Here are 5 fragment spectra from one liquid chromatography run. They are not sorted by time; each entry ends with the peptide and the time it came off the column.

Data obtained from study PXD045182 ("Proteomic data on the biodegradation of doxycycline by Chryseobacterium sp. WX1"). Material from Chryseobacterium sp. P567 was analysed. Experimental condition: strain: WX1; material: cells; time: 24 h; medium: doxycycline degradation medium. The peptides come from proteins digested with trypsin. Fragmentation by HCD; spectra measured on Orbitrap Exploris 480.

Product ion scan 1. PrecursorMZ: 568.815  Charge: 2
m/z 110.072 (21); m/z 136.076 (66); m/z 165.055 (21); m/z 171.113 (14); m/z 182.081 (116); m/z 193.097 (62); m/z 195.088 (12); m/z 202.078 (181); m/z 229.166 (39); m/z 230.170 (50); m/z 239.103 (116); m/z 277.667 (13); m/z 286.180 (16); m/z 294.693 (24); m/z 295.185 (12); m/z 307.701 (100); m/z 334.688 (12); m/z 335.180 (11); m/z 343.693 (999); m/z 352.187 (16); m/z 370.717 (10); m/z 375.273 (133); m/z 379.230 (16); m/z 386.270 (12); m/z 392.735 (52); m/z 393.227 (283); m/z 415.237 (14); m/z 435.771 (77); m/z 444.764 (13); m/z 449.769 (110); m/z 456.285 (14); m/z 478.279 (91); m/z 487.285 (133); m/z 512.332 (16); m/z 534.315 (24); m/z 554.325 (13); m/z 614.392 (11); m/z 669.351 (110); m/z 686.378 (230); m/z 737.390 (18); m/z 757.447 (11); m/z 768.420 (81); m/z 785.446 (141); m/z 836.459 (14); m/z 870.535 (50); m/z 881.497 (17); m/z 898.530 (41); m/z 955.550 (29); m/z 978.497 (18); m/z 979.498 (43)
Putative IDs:
- [+229.1629]-RGQDVIGY | high, 98%
Interpreted peaks:
m/z 110.072 (21) (unassigned); m/z 136.076 (66) (Imm-Y); m/z 165.055 (21) (unassigned); m/z 171.113 (14) (internal IG); m/z 182.081 (116) (y(1)); m/z 193.097 (62) (unassigned); m/z 195.088 (12) (unassigned); m/z 202.078 (181) (unassigned); m/z 229.166 (39) (unassigned); m/z 230.170 (50) (whole tag); m/z 239.103 (116) (y(2)); m/z 277.667 (13) (unassigned); m/z 286.180 (16) (unassigned); m/z 294.693 (24) (unassigned); m/z 295.185 (12) (unassigned); m/z 307.701 (100) (unassigned); m/z 334.688 (12) (b(4)-H2O^2); m/z 335.180 (11) (b(4)-NH3^2); m/z 343.693 (999) (b(4)^2); m/z 352.187 (16) (y(3)); m/z 370.717 (10) (unassigned); m/z 375.273 (133) (unassigned); m/z 379.230 (16) (unassigned); m/z 386.270 (12) (b(1)); m/z 392.735 (52) (unassigned); m/z 393.227 (283) (b(5)^2); m/z 415.237 (14) (unassigned); m/z 435.771 (77) (unassigned); m/z 444.764 (13) (unassigned); m/z 449.769 (110) (b(6)^2); m/z 456.285 (14) (unassigned); m/z 478.279 (91) (b(7)^2); m/z 487.285 (133) (unassigned); m/z 512.332 (16) (unassigned); m/z 534.315 (24) (unassigned); m/z 554.325 (13) (b(3)-NH3); m/z 614.392 (11) (unassigned); m/z 669.351 (110) (b(4)-NH3); m/z 686.378 (230) (b(4)); m/z 737.390 (18) (unassigned); m/z 757.447 (11) (a(5)); m/z 768.420 (81) (b(5)-NH3); m/z 785.446 (141) (b(5)); m/z 836.459 (14) (unassigned); m/z 870.535 (50) (a(6)); m/z 881.497 (17) (b(6)-NH3); m/z 898.530 (41) (b(6)); m/z 955.550 (29) (b(7)); m/z 978.497 (18) (unassigned); m/z 979.498 (43) (unassigned)
tR = 20.4 min

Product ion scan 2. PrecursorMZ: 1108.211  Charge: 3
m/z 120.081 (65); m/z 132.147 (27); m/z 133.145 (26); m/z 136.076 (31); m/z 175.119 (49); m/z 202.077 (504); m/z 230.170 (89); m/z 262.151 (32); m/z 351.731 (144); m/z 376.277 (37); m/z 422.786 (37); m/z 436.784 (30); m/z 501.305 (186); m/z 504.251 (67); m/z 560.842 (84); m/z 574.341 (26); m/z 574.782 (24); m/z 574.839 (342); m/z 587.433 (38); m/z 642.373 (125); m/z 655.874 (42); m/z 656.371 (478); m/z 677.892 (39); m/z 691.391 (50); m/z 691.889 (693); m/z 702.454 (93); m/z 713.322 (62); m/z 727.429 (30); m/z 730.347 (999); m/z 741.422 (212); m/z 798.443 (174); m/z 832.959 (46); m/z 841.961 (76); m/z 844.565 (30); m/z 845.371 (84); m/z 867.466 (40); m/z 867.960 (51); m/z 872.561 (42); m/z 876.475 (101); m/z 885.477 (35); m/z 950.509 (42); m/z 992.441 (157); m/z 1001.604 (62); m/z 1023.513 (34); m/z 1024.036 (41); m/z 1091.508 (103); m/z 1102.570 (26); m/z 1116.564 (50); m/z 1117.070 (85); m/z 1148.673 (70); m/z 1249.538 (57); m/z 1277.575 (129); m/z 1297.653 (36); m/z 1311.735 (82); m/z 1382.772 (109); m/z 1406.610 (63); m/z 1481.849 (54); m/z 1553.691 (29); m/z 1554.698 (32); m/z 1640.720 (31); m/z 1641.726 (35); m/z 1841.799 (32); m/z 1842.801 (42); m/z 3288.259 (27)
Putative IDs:
- [+229.1629]-K[+229.1629]N[+0.9840]GIEFYAVNSSFEGEVFDPENQSR | high, 99%
Interpreted peaks:
m/z 120.081 (65) (Imm-F); m/z 132.147 (27) (unassigned); m/z 133.145 (26) (unassigned); m/z 136.076 (31) (Imm-Y); m/z 175.119 (49) (y(1)); m/z 202.077 (504) (unassigned); m/z 230.170 (89) (whole tag); m/z 262.151 (32) (y(2)); m/z 351.731 (144) (b(2)^2); m/z 376.277 (37) (unassigned); m/z 422.786 (37) (unassigned); m/z 436.784 (30) (b(4)^2); m/z 501.305 (186) (b(5)^2); m/z 504.251 (67) (y(4)); m/z 560.842 (84) (unassigned); m/z 574.341 (26) (unassigned); m/z 574.782 (24) (unassigned); m/z 574.839 (342) (b(6)^2); m/z 587.433 (38) (b(1)); m/z 642.373 (125) (unassigned); m/z 655.874 (42) (unassigned); m/z 656.371 (478) (b(7)^2); m/z 677.892 (39) (unassigned); m/z 691.391 (50) (unassigned); m/z 691.889 (693) (b(8)^2); m/z 702.454 (93) (b(2)); m/z 713.322 (62) (y(6)-NH3); m/z 727.429 (30) (unassigned); m/z 730.347 (999) (y(6)); m/z 741.422 (212) (b(9)^2); m/z 798.443 (174) (b(10)^2); m/z 832.959 (46) (b(11)-H2O^2); m/z 841.961 (76) (b(11)^2); m/z 844.565 (30) (a(4)); m/z 845.371 (84) (y(7)); m/z 867.466 (40) (unassigned); m/z 867.960 (51) (unassigned); m/z 872.561 (42) (b(4)); m/z 876.475 (101) (b(12)-H2O^2); m/z 885.477 (35) (b(12)^2); m/z 950.509 (42) (unassigned); m/z 992.441 (157) (y(8)); m/z 1001.604 (62) (b(5)); m/z 1023.513 (34) (unassigned); m/z 1024.036 (41) (unassigned); m/z 1091.508 (103) (y(9)); m/z 1102.570 (26) (unassigned); m/z 1116.564 (50) (b(16)^2); m/z 1117.070 (85) (b(16)^2 iso1); m/z 1148.673 (70) (b(6)); m/z 1249.538 (57) (unassigned); m/z 1277.575 (129) (y(11)); m/z 1297.653 (36) (unassigned); m/z 1311.735 (82) (b(7)); m/z 1382.772 (109) (b(8)); m/z 1406.610 (63) (y(12)); m/z 1481.849 (54) (b(9)); m/z 1553.691 (29) (y(13)); m/z 1554.698 (32) (y(13) iso1); m/z 1640.720 (31) (y(14)); m/z 1641.726 (35) (y(14) iso1); m/z 1841.799 (32) (y(16)); m/z 1842.801 (42) (y(16) iso1); m/z 3288.259 (27) (unassigned)
tR = 38.9 min

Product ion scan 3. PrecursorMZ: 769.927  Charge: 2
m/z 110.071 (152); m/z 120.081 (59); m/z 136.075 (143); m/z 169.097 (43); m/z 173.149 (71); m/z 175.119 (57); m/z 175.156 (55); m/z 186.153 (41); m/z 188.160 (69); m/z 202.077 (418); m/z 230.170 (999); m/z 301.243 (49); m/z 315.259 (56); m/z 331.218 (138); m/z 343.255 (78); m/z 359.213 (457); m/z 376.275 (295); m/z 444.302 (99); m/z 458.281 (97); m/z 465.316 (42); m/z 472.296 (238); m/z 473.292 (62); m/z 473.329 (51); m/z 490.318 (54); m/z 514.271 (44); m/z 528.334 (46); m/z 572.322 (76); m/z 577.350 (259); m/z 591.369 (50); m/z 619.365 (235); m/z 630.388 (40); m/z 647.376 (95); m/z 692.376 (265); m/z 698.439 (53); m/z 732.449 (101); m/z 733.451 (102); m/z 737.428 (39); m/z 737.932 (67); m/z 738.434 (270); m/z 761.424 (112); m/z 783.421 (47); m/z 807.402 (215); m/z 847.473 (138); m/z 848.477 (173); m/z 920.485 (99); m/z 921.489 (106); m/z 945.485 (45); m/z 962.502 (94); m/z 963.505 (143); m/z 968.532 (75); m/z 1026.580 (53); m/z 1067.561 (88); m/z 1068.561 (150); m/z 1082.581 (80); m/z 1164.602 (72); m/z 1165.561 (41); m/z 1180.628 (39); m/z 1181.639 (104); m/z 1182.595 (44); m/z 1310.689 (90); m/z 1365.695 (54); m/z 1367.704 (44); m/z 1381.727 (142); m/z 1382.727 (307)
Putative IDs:
- [+229.1629]-EIFLN[+0.9840]DSNK[+229.1629] | high, 99%
Interpreted peaks:
m/z 110.071 (152) (unassigned); m/z 120.081 (59) (Imm-F); m/z 136.075 (143) (unassigned); m/z 169.097 (43) (unassigned); m/z 173.149 (71) (unassigned); m/z 175.119 (57) (unassigned); m/z 175.156 (55) (unassigned); m/z 186.153 (41) (unassigned); m/z 188.160 (69) (unassigned); m/z 202.077 (418) (unassigned); m/z 230.170 (999) (whole tag); m/z 301.243 (49) (unassigned); m/z 315.259 (56) (unassigned); m/z 331.218 (138) (a(1)); m/z 343.255 (78) (unassigned); m/z 359.213 (457) (b(1)); m/z 376.275 (295) (y(1)); m/z 444.302 (99) (a(2)); m/z 458.281 (97) (unassigned); m/z 465.316 (42) (unassigned); m/z 472.296 (238) (b(2)); m/z 473.292 (62) (y(2)-NH3); m/z 473.329 (51) (unassigned); m/z 490.318 (54) (y(2)); m/z 514.271 (44) (unassigned); m/z 528.334 (46) (unassigned); m/z 572.322 (76) (unassigned); m/z 577.350 (259) (y(3)); m/z 591.369 (50) (a(3)); m/z 619.365 (235) (b(3)); m/z 630.388 (40) (unassigned); m/z 647.376 (95) (unassigned); m/z 692.376 (265) (y(4)); m/z 698.439 (53) (unassigned); m/z 732.449 (101) (b(4)); m/z 733.451 (102) (unassigned); m/z 737.428 (39) (unassigned); m/z 737.932 (67) (unassigned); m/z 738.434 (270) (unassigned); m/z 761.424 (112) (unassigned); m/z 783.421 (47) (unassigned); m/z 807.402 (215) (y(5)); m/z 847.473 (138) (b(5)); m/z 848.477 (173) (unassigned); m/z 920.485 (99) (y(6)); m/z 921.489 (106) (y(6) iso1); m/z 945.485 (45) (unassigned); m/z 962.502 (94) (b(6)); m/z 963.505 (143) (unassigned); m/z 968.532 (75) (unassigned); m/z 1026.580 (53) (unassigned); m/z 1067.561 (88) (y(7)); m/z 1068.561 (150) (unassigned); m/z 1082.581 (80) (unassigned); m/z 1164.602 (72) (unassigned); m/z 1165.561 (41) (unassigned); m/z 1180.628 (39) (unassigned); m/z 1181.639 (104) (unassigned); m/z 1182.595 (44) (unassigned); m/z 1310.689 (90) (unassigned); m/z 1365.695 (54) (unassigned); m/z 1367.704 (44) (unassigned); m/z 1381.727 (142) (unassigned); m/z 1382.727 (307) (unassigned)
tR = 31.9 min

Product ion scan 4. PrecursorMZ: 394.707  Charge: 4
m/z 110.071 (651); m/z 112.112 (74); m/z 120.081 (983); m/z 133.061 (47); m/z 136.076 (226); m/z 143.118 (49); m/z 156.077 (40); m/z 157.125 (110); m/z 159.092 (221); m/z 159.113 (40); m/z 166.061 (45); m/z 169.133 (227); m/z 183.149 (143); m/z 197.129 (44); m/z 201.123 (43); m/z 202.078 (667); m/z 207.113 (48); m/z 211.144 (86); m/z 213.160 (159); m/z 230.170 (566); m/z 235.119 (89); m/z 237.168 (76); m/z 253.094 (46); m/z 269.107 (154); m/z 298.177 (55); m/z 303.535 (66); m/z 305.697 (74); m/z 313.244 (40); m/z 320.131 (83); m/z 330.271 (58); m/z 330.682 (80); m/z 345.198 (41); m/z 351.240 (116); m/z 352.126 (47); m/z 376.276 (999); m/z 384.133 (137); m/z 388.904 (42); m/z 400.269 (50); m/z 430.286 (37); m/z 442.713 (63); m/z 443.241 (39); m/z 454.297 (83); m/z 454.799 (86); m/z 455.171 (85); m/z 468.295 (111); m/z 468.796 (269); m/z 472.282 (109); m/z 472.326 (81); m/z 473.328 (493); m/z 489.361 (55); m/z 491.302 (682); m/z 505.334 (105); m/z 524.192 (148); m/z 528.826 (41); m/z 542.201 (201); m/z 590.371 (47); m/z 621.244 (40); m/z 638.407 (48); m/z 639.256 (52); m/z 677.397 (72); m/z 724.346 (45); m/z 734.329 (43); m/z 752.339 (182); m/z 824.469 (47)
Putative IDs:
- MHDASPLFSVDK[+229.1629] | high, 99%
Interpreted peaks:
m/z 110.071 (651) (Imm-H); m/z 112.112 (74) (unassigned); m/z 120.081 (983) (Imm-F); m/z 133.061 (47) (unassigned); m/z 136.076 (226) (unassigned); m/z 143.118 (49) (unassigned); m/z 156.077 (40) (unassigned); m/z 157.125 (110) (unassigned); m/z 159.092 (221) (unassigned); m/z 159.113 (40) (unassigned); m/z 166.061 (45) (unassigned); m/z 169.133 (227) (unassigned); m/z 183.149 (143) (internal PL-CO); m/z 197.129 (44) (unassigned); m/z 201.123 (43) (unassigned); m/z 202.078 (667) (unassigned); m/z 207.113 (48) (unassigned); m/z 211.144 (86) (internal PL); m/z 213.160 (159) (unassigned); m/z 230.170 (566) (whole tag); m/z 235.119 (89) (unassigned); m/z 237.168 (76) (unassigned); m/z 253.094 (46) (internal HD); m/z 269.107 (154) (b(2)); m/z 298.177 (55) (internal SPL); m/z 303.535 (66) (unassigned); m/z 305.697 (74) (unassigned); m/z 313.244 (40) (unassigned); m/z 320.131 (83) (b(6)^2); m/z 330.271 (58) (unassigned); m/z 330.682 (80) (unassigned); m/z 345.198 (41) (unassigned); m/z 351.240 (116) (unassigned); m/z 352.126 (47) (unassigned); m/z 376.276 (999) (y(1)); m/z 384.133 (137) (b(3)); m/z 388.904 (42) (unassigned); m/z 400.269 (50) (unassigned); m/z 430.286 (37) (unassigned); m/z 442.713 (63) (unassigned); m/z 443.241 (39) (unassigned); m/z 454.297 (83) (unassigned); m/z 454.799 (86) (unassigned); m/z 455.171 (85) (b(4)); m/z 468.295 (111) (unassigned); m/z 468.796 (269) (unassigned); m/z 472.282 (109) (unassigned); m/z 472.326 (81) (unassigned); m/z 473.328 (493) (unassigned); m/z 489.361 (55) (unassigned); m/z 491.302 (682) (y(2)); m/z 505.334 (105) (unassigned); m/z 524.192 (148) (b(5)-H2O); m/z 528.826 (41) (unassigned); m/z 542.201 (201) (b(5)); m/z 590.371 (47) (y(3)); m/z 621.244 (40) (b(6)-H2O); m/z 638.407 (48) (unassigned); m/z 639.256 (52) (b(6)); m/z 677.397 (72) (y(4)); m/z 724.346 (45) (a(7)); m/z 734.329 (43) (b(7)-H2O); m/z 752.339 (182) (b(7)); m/z 824.469 (47) (y(5))
tR = 28.3 min

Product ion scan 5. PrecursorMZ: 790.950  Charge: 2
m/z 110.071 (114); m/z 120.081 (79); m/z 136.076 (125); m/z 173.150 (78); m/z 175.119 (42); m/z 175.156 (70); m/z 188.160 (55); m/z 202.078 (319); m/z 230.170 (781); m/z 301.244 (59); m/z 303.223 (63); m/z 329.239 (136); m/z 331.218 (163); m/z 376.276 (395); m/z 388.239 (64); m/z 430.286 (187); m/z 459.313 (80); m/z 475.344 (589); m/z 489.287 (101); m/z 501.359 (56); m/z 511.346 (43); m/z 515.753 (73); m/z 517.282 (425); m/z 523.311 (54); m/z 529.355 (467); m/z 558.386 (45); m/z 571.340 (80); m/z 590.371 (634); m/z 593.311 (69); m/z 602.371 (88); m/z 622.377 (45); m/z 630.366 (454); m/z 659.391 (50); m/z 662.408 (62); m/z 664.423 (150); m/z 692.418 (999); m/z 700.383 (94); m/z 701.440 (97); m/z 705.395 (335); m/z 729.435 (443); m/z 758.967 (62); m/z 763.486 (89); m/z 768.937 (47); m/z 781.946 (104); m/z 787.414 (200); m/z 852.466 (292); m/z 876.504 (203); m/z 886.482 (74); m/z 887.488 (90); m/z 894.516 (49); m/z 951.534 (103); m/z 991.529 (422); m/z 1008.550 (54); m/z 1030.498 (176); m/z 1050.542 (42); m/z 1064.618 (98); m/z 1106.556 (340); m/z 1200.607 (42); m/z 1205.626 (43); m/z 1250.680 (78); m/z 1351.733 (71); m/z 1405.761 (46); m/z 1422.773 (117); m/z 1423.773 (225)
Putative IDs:
- [+229.1629]-TGELVFN[+0.9840]DVK[+229.1629] | high, 99%
Interpreted peaks:
m/z 110.071 (114) (unassigned); m/z 120.081 (79) (Imm-F); m/z 136.076 (125) (unassigned); m/z 173.150 (78) (unassigned); m/z 175.119 (42) (unassigned); m/z 175.156 (70) (unassigned); m/z 188.160 (55) (unassigned); m/z 202.078 (319) (unassigned); m/z 230.170 (781) (whole tag); m/z 301.244 (59) (unassigned); m/z 303.223 (63) (a(1)); m/z 329.239 (136) (unassigned); m/z 331.218 (163) (b(1)); m/z 376.276 (395) (y(1)); m/z 388.239 (64) (b(2)); m/z 430.286 (187) (unassigned); m/z 459.313 (80) (unassigned); m/z 475.344 (589) (y(2)); m/z 489.287 (101) (a(3)); m/z 501.359 (56) (unassigned); m/z 511.346 (43) (unassigned); m/z 515.753 (73) (unassigned); m/z 517.282 (425) (b(3)); m/z 523.311 (54) (unassigned); m/z 529.355 (467) (unassigned); m/z 558.386 (45) (unassigned); m/z 571.340 (80) (unassigned); m/z 590.371 (634) (y(3)); m/z 593.311 (69) (unassigned); m/z 602.371 (88) (a(4)); m/z 622.377 (45) (unassigned); m/z 630.366 (454) (b(4)); m/z 659.391 (50) (unassigned); m/z 662.408 (62) (unassigned); m/z 664.423 (150) (unassigned); m/z 692.418 (999) (unassigned); m/z 700.383 (94) (unassigned); m/z 701.440 (97) (a(5)); m/z 705.395 (335) (y(4)); m/z 729.435 (443) (b(5)); m/z 758.967 (62) (unassigned); m/z 763.486 (89) (unassigned); m/z 768.937 (47) (unassigned); m/z 781.946 (104) (p-H2O^2); m/z 787.414 (200) (unassigned); m/z 852.466 (292) (y(5)); m/z 876.504 (203) (b(6)); m/z 886.482 (74) (unassigned); m/z 887.488 (90) (unassigned); m/z 894.516 (49) (unassigned); m/z 951.534 (103) (y(6)); m/z 991.529 (422) (b(7)); m/z 1008.550 (54) (unassigned); m/z 1030.498 (176) (unassigned); m/z 1050.542 (42) (unassigned); m/z 1064.618 (98) (y(7)); m/z 1106.556 (340) (b(8)); m/z 1200.607 (42) (unassigned); m/z 1205.626 (43) (b(9)); m/z 1250.680 (78) (y(9)); m/z 1351.733 (71) (unassigned); m/z 1405.761 (46) (unassigned); m/z 1422.773 (117) (unassigned); m/z 1423.773 (225) (unassigned)
tR = 33.0 min